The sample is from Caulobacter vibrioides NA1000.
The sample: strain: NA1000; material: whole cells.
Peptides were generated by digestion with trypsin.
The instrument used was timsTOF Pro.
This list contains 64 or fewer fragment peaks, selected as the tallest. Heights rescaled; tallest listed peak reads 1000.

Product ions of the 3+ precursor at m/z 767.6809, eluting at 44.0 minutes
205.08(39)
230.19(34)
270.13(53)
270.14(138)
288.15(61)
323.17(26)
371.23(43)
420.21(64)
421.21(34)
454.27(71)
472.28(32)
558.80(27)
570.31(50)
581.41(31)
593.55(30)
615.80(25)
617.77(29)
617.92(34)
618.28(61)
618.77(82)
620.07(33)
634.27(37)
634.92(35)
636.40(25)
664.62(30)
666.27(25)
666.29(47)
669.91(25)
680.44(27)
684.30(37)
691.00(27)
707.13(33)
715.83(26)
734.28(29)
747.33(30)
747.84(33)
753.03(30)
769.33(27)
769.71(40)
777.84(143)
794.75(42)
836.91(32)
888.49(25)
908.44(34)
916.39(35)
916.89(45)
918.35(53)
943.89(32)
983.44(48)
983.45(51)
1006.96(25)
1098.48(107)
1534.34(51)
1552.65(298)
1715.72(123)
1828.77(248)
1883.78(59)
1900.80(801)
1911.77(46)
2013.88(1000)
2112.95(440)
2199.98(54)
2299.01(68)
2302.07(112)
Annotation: b3-18 at 270.14; b3 at 288.15; internal SVLA at 371.23; y4 at 420.21; b5-18 at 454.27; b5 at 472.28; y6 at 666.27; y9 at 983.45; y10 at 1098.48; y13 at 1552.65; y14 at 1715.72; y16-17 at 1883.78; y16 at 1900.80; y17 at 2013.88; y18 at 2112.95; y19 at 2199.98
Peptide call: TSVLANYWMHN[Deamidated]GFLDMSGEK, probability 0.99
PTMs: deamidation on N11; Precursor error: -1.4 ppm; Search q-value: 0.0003; Measured neutral mass: 2300.021 Da; Order taken from the database: W8-H10, G12-L14, D15-M16, S17-K20